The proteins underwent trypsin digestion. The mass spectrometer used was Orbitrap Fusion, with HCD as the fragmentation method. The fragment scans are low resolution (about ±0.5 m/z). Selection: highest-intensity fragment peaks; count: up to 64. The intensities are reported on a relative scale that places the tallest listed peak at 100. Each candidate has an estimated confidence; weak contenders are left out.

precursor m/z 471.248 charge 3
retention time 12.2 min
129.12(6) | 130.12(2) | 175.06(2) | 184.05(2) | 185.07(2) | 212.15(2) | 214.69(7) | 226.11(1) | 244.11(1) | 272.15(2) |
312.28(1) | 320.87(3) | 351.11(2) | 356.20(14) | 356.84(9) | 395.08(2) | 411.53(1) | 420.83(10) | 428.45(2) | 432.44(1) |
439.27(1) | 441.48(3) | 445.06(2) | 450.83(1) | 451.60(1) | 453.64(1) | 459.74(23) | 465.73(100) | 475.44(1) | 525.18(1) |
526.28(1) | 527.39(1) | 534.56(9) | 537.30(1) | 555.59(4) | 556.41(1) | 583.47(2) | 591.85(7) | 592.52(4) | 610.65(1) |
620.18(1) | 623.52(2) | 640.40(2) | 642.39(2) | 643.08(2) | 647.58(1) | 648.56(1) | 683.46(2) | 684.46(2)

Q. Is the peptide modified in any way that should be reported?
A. No, none to report.

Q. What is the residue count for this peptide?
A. Number of residues: 12.

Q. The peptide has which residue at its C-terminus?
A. Arginine [R].

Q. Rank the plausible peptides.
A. QTDKVEAPDRPR
Confidence: very high, 99%
Next best: n/a

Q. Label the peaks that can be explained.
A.
214.69  y3^2
320.87  y5^2
356.20  y6^2
420.83  y7^2
534.56  y9^2
591.85  y10^2
395.08  y10^3
351.11  b6^2